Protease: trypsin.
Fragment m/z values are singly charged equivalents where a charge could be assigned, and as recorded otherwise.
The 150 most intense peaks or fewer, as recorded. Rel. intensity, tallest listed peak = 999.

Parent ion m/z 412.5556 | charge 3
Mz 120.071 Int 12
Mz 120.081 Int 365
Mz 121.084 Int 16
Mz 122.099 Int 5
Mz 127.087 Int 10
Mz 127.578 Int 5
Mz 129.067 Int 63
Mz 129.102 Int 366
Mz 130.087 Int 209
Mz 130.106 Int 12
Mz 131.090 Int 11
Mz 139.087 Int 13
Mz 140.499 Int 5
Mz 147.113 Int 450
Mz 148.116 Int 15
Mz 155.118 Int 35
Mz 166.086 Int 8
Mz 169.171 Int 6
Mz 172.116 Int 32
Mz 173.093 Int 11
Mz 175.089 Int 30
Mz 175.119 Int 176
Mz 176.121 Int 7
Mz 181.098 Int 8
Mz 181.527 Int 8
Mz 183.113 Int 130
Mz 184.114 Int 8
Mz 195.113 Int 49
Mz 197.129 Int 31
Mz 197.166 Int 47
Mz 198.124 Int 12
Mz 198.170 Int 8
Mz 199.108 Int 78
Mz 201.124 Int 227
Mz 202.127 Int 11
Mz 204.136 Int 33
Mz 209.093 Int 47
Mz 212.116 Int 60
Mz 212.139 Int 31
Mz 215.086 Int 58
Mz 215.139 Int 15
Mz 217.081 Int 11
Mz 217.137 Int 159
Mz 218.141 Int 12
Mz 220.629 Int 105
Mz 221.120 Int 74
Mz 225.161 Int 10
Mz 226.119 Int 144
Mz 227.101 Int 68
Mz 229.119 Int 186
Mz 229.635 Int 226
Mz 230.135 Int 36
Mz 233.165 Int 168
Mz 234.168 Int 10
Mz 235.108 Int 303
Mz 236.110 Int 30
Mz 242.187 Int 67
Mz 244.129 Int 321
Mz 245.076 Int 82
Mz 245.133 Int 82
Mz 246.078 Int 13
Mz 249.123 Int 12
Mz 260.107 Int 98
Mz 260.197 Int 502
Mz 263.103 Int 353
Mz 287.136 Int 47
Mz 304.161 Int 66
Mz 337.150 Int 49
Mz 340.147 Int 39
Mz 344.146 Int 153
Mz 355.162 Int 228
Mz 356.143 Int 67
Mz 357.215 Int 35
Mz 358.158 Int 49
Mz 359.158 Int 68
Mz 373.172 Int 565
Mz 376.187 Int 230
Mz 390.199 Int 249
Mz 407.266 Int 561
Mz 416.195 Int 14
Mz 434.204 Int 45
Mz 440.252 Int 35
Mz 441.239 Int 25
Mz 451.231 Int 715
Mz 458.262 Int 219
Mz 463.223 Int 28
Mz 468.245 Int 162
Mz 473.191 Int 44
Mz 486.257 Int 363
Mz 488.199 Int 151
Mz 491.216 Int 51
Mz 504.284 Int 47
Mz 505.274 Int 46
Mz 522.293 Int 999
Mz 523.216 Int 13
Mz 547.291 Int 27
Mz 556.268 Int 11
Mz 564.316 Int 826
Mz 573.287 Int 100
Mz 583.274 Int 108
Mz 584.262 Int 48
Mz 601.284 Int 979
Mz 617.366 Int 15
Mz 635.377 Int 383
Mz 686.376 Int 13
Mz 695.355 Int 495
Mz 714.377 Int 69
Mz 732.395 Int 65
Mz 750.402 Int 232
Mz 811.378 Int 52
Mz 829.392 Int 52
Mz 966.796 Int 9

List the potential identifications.
KDEIDLDFLK (prob. 99%)

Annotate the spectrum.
{"147.113": "y1", "260.197": "y2", "407.266": "y3", "204.136": "y3^2", "522.293": "y4", "635.377": "y5", "750.402": "y6", "244.129": "b2", "373.172": "b3", "486.257": "b4", "601.284": "b5", "829.392": "b7", "129.102": "y1-H2O", "130.087": "y1-NH3", "242.187": "y2-H2O", "504.284": "y4-H2O", "617.366": "y5-H2O", "732.395": "y6-H2O", "226.119": "b2-H2O", "227.101": "b2-NH3", "355.162": "b3-H2O", "356.143": "b3-NH3", "468.245": "b4-H2O", "583.274": "b5-H2O", "584.262": "b5-NH3", "811.378": "b7-H2O", "458.262": "a4", "573.287": "a5", "201.124": "int. ID-CO", "217.081": "int. DE-CO", "229.119": "int. ID", "235.108": "int. DF-CO", "245.076": "int. DE", "263.103": "int. DF", "344.146": "int. DLD", "358.158": "int. DEI", "376.187": "int. LDF", "473.191": "int. DEID", "491.216": "int. DLDF", "120.081": "Imm-F", "121.084": "Imm-F+i", "130.106": "y1-H2O+i", "131.090": "y1-NH3+i", "148.116": "y1+i", "202.127": "int. ID-CO+i", "236.110": "int. DF-CO+i", "245.133": "b2+i", "246.078": "int. DE+i"}